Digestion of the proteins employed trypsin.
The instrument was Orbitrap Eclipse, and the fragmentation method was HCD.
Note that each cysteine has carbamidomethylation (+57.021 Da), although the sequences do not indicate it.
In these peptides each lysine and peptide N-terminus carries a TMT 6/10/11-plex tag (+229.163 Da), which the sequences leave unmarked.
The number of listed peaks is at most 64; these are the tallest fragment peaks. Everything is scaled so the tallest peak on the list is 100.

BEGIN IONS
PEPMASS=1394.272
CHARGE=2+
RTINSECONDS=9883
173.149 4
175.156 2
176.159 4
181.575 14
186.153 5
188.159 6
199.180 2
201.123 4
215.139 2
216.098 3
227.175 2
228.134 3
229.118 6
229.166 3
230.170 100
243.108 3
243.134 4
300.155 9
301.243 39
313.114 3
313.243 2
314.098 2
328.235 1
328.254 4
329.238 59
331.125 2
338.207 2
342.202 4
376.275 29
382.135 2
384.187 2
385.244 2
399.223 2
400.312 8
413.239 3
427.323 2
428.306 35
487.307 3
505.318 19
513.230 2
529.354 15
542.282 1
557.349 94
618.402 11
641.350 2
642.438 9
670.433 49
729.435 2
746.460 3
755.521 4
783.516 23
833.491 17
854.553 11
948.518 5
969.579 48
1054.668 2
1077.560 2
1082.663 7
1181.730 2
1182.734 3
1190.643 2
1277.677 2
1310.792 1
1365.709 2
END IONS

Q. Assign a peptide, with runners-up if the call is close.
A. VVELLADIVQNSSLEDSQIEK, very high

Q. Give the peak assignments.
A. 230.170 = tag ion; 557.349 = b_3; 329.238 = b_1; 670.433 = b_4; 969.579 = b_7; 301.243 = a_1; 428.306 = b_2; 376.275 = y_1; 783.516 = b_5; 505.318 = y_2; 833.491 = y_5; 529.354 = a_3; 618.402 = y_3; 854.553 = b_6; 642.438 = a_4; 300.155 = int. LAD; 400.312 = a_2; 1082.663 = b_8; 229.118 = int. VE; 948.518 = y_6; 201.123 = int. SL; 755.521 = a_5; 342.202 = int. VEL; 243.134 = int. EL; 413.239 = int. LLAD; 243.108 = int. QN; 1182.734 = b_9 iso1; 746.460 = y_4; 487.307 = y_2-H2O; 313.114 = int. DSQ-H2O; 216.098 = int. SQ; 228.134 = int. VQ; 1054.668 = a_8; 1077.560 = y_7; 1181.730 = b_9; 1277.677 = y_9; 227.175 = int. LL; 331.125 = int. DSQ; 215.139 = int. EL-CO; 1190.643 = y_8; 729.435 = y_4-NH3; 399.223 = int. ADIV; 199.180 = int. LL-CO

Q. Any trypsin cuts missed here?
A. No site was missed.